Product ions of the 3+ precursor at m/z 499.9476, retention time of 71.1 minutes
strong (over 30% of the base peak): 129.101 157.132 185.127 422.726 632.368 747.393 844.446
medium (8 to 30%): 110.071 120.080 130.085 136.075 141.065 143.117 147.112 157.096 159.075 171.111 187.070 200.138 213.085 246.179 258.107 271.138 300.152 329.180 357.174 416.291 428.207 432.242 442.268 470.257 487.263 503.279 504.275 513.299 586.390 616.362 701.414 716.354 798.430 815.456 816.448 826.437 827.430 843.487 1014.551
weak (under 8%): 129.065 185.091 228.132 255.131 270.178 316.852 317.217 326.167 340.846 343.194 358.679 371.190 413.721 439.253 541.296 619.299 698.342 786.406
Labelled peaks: 147.11: y1; 416.29: y3; 632.37: y5; 747.39: y6; 844.45: y7; 422.73: y7++; 1014.55: y9; 185.13: b2; 300.15: b3; 371.19: b4; 541.30: b6; 129.10: y1-H2O; 130.09: y1-NH3; 200.14: y3-NH3++; 826.44: y7-H2O; 413.72: y7-H2O++; 157.13: a2; 343.19: a4; 513.30: a6; 143.12: int IG-CO; 159.08: int AD-CO; 171.11: int IG; 185.09: int PD-CO; 187.07: int AD; 213.09: int PD; 258.11: int ADA; 326.17: int IPD; 357.17: int DAIG; 698.34: int PDSELR
Suggested sequence: IADAIGIPDSELRK
ID confidence: 99%
Mods: none
Chemical formula: C65H112N18O22
Bonds covered: 10 of 13
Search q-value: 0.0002
Measured neutral mass: 1496.821 Da

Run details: The proteins underwent trypsin digestion. Fragmentation was carried out by HCD, with Q Exactive Plus as the instrument.